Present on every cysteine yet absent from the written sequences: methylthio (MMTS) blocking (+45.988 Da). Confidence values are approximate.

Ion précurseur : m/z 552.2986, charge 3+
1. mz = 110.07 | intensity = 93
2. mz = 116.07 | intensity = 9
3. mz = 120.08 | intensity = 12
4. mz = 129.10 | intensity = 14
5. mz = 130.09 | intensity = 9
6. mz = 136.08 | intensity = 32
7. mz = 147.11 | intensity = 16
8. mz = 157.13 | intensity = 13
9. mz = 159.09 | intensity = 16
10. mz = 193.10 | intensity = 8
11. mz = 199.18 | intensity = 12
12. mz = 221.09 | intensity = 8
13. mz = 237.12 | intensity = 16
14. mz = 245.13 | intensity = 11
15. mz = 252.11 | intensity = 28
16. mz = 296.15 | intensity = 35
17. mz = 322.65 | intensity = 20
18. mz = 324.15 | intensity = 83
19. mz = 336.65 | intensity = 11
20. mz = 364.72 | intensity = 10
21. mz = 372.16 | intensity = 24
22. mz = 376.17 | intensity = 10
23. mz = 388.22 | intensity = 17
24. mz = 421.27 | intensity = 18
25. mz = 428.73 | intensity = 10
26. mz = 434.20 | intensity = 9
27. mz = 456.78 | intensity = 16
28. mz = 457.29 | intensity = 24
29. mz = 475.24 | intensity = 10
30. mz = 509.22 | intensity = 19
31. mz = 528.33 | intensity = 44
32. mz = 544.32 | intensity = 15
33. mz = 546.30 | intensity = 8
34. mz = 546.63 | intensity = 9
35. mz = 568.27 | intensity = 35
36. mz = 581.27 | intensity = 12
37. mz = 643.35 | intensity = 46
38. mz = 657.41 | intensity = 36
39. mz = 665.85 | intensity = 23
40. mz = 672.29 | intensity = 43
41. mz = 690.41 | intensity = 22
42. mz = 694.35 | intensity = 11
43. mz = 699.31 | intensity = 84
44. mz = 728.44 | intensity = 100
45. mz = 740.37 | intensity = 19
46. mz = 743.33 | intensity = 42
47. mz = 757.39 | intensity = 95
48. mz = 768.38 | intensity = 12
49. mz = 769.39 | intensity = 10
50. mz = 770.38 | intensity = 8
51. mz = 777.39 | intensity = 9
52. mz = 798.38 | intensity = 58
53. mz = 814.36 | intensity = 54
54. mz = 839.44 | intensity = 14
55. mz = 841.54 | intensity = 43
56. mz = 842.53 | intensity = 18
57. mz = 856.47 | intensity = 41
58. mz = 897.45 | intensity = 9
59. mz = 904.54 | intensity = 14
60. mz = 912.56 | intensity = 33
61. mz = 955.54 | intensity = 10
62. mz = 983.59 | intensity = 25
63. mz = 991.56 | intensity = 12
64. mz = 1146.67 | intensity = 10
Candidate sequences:
  HNAWYAALALRPGSK 99%
Formula: C76H115N23O19 | Precursor error: +0.0 ppm | Intensity explained: 45% | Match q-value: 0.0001 | Protein match: D-lactate dehydrogenase (cytochrome) (Ldhd, A0ABK0LS46) | Position in protein: 364-378 | Species: Rattus norvegicus | Precursor neutral mass: 1653.874 Da
Peak labels: immonium H (110.07), y1-H2O (129.10), y1-NH3 (130.09), immonium Y (136.08), y1 (147.11), immonium W (159.09), b2 (252.11), b5^2+ (336.65), y7^2+ (364.72), b6^2+ (372.16), y4 (388.22), y8^2+ (421.27), y9^2+ (456.78), b4 (509.22), y5 (544.32), prec-H2O^3+ (546.30), prec-NH3^3+ (546.63), y6 (657.41), b5 (672.29), y7 (728.44), b6 (743.33), b7 (814.36), y8 (841.54), y9 (912.56), y10 (983.59), y11 (1146.67)

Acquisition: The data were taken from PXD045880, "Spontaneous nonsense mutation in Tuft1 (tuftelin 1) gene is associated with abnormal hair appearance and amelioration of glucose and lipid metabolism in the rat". Source species: Rattus norvegicus. Experimental condition: strain: BXH6 recombinant inbred; material: liver; genotype: wild type. Proteins were digested with trypsin. Spectra from Orbitrap Exploris 480, fragmentation method HCD.